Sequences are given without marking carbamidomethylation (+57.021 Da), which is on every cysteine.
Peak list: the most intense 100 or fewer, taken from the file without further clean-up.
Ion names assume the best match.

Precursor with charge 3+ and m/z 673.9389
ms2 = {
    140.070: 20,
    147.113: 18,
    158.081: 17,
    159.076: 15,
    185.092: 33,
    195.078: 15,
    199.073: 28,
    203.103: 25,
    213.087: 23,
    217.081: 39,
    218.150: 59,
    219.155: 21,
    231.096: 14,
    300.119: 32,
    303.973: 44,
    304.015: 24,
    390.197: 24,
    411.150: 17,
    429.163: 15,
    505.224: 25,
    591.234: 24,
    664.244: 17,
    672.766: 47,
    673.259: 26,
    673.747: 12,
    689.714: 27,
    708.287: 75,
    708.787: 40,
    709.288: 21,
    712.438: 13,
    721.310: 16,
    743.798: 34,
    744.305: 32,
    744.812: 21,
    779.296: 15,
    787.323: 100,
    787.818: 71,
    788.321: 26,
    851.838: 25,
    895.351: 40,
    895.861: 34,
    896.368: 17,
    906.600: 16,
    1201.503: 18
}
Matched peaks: 147.113 = y1+ +K, 218.150 = y2+ +A, 390.197 = y4+ +GD, 505.224 = y5+ +N(deam), 721.310 = y7+ +SE, 708.287 = y13++, 743.798 = y14++ +A, 787.323 = y15++ +S, 851.838 = y16++ +E, 895.351 = y17++ +S, 231.096 = b2+ +ET, 664.244 = y12-NH3++, 213.087 = b2-H2O+, 300.119 = b3-H2O+, 429.163 = b4-H2O+, 203.103 = a2+, 159.076 = internal SA, 199.073 = internal SE-H2O, 217.081 = internal SE, 219.155 = y2+ isotope, 708.787 = y13++ isotope, 709.288 = y13++ 2nd isotope, 744.305 = y14++ isotope, 744.812 = y14++ 2nd isotope, 787.818 = y15++ isotope, 788.321 = y15++ 2nd isotope
Ranked matches:
1. ETSESAANEENHSEN(deam)GDAK | 0.98
Mods: deamidation on N15; Chemical formula: C77H118N24O40; Precursor mass error: +0.6 ppm; Cleavages seen: 10 of 18; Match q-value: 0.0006; Source protein: High mobility group nucleosome-binding domain 6 (hmgn6, E7FFT5); Organism: Danio rerio; Precursor neutral mass: 2018.795 Da; Order not fixed by the main ion series: E1-T2, A7-H12, S13-E14, G16-D17

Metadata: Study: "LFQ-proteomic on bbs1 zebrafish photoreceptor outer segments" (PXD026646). Source species: Danio rerio. Experimental condition: material: photoreceptor outer segments (retina); genotype: wild type sibling; time: adult, 5 months; extract: sucrose gradient enriched outer segments. Digested with trypsin. Mass spectrometer Q Exactive HF, fragmentation HCD.